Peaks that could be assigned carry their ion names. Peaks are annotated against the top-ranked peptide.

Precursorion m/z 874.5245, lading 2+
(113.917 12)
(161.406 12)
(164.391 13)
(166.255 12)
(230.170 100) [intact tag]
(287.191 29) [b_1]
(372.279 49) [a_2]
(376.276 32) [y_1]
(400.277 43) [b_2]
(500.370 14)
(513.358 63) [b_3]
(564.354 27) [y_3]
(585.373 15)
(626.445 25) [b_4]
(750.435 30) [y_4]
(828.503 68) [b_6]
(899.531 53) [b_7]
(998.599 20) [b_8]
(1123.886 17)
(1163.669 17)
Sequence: (tmt)-GLILSDAVWSTK(tmt) (0.99)
PTMs: a TMT 6/10/11-plex tag on the N-terminus and a TMT 6/10/11-plex tag on K12
Precursor mass error: +3.4 ppm
Intensity explained: 83%
Order taken from the database: S5-D6, S10-T11

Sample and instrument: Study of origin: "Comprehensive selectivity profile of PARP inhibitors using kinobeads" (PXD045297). Sampled organism(s): Homo sapiens. enzyme=trypsin.